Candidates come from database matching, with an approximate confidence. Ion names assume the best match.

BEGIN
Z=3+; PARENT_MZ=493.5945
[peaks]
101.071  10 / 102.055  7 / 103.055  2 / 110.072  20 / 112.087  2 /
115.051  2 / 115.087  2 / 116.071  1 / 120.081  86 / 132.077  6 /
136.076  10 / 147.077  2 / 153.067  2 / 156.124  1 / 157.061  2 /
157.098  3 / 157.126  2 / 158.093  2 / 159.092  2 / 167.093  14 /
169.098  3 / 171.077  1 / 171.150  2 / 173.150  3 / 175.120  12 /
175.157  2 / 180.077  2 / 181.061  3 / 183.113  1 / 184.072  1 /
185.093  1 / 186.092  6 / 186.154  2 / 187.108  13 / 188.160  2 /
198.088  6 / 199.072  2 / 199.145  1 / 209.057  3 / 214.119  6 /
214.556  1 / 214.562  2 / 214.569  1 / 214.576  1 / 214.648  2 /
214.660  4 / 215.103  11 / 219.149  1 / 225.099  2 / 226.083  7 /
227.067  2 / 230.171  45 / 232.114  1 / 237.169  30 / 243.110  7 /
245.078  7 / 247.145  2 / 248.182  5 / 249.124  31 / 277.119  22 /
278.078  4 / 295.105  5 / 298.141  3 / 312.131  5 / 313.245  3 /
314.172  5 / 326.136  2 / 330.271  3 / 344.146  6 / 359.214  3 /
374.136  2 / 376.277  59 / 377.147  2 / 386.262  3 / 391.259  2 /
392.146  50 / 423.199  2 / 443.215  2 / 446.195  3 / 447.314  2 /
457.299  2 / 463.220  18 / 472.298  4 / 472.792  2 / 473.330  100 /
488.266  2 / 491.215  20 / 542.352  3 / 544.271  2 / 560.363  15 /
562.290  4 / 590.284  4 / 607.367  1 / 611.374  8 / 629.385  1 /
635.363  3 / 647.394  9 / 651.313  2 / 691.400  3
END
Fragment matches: 376.277 (y1), 473.330 (y2), 237.169 (y2++), 560.363 (y3), 647.394 (y4), 277.119 (b2), 392.146 (b3), 491.215 (b4), 590.284 (b5), 542.352 (y3-H2O), 629.385 (y4-H2O), 374.136 (b3-H2O), 249.124 (a2), 463.220 (a4), 562.290 (a5), 157.098 (internal SP-CO), 171.150 (internal VV-CO), 185.093 (internal SP), 187.108 (internal DV-CO), 199.145 (internal VV), 214.119 (internal VN), 215.103 (internal DV), 227.067 (internal ED-H2O), 243.110 (internal NQ), 245.078 (internal ED), 314.172 (internal DVV), 326.136 (internal EDV-H2O), 344.146 (internal EDV), 443.215 (internal EDVV), 101.071 (Q immonium), 102.055 (E immonium), 120.081 (F immonium), 230.171 (intact tag)
Putative peptide: FEDVVNQSSPK[+229.1629] (99%)
Mods: a TMT 6/10/11-plex tag on K11
Formula: C62[13C]4H104N15[15N]O22
Mass error: +0.1 ppm
Protein: Nucleolysin TIAR (TIAL1, Q01085)
Protein positions: 193-203
Taxon: Homo sapiens
Neutral mass: 1477.762 Da

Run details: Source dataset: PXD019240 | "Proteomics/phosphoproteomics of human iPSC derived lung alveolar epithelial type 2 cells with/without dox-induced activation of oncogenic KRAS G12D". Sample species: Homo sapiens. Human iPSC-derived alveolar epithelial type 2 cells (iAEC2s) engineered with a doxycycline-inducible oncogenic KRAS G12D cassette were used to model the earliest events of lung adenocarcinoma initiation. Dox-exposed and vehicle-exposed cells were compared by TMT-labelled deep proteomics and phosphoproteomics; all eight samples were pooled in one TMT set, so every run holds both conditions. Recorded for this sample: strain: iPSC line with NKX2-1 GFP and SFTPC tdTomato reporters; material: iPSC-derived alveolar epithelial type 2 cells; genotype: doxycycline-inducible KRAS G12D in AAVS1; extract: whole proteome; tmt mix: doxycycline vs vehicle. The digest was prepared with trypsin. MS used: Q Exactive HF-X. Processing: isotope clusters collapsed and converted to charge 1; other peaks left as measured.